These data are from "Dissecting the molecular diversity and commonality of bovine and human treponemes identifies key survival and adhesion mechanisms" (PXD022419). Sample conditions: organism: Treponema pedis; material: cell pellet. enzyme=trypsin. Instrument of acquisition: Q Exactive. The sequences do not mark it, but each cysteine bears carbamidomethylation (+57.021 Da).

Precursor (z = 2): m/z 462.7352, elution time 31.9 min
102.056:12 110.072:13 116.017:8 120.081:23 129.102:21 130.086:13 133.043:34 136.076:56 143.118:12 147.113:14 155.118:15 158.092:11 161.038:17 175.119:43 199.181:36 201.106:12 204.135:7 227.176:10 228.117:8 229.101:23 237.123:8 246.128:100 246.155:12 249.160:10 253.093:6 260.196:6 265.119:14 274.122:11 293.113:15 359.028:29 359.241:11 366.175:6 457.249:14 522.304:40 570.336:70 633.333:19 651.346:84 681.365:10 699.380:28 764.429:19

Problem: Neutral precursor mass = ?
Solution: The value is 923.456 Da, the product of (m/z − 1.00728) and 2.

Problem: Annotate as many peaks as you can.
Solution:
- y1 +R, 175.119
- y2 +A, 246.155
- y3 +I, 359.241
- y4 +Y, 522.304
- y5 +E, 651.346
- y6 +L, 764.429
- b2 +CL, 274.122
- y1-NH3, 158.092
- y5-H2O, 633.333
- a1, 133.043
- a2, 246.128
- int(EY-CO), 265.119
- int(EY), 293.113
- imm(E), 102.056
- imm(Y), 136.076

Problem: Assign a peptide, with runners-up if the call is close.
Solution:
1. CLEYIAR [99%]

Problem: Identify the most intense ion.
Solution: Ion a2 is the peak at m/z 246.128: the first 2 residues (CL), charge 1+, minus CO.

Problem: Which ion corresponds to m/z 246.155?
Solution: The annotation at m/z 246.155 is y2, which stands for the last 2 residues (AR), charge 1+.